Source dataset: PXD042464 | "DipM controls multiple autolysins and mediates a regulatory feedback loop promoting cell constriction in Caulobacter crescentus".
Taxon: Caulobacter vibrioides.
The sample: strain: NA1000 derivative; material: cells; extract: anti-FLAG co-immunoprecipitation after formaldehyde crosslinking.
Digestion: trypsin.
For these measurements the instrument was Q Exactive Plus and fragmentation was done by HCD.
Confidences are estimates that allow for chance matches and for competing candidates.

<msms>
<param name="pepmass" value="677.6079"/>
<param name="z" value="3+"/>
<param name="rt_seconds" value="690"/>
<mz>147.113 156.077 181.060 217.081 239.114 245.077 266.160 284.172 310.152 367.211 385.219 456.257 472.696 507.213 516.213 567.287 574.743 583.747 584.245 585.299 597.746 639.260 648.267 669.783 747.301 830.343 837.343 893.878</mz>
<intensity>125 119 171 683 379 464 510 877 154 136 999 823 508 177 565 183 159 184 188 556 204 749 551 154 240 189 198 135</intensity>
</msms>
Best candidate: DEYERHNSYTC[+47.9847]EATHK
Reliability: fairly confident
Mods: trioxidation on C11 | Error: -2.6 ppm | Share of listed intensity explained: 88% | Bond coverage: 11 of 15 | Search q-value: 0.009 | Neutral mass: 2029.802 Da | Order not fixed by the main ion series: D1-E2, Y3-H6
Fragment ions:
  147.113 y_1
  217.081 a_2
  239.114 int(TH)
  245.077 b_2
  266.160 y_2-H2O
  284.172 y_2
  310.152 int(ATH)
  367.211 y_3-H2O
  385.219 y_3
  456.257 y_4
  472.696 b_7++
  507.213 b_8-H2O++
  516.213 b_8++
  567.287 y_5-H2O
  585.299 y_5
  597.746 b_9++
  639.260 b_10-H2O++
  648.267 b_10++
  830.343 b_6
  837.343 y_7
  893.878 y_14++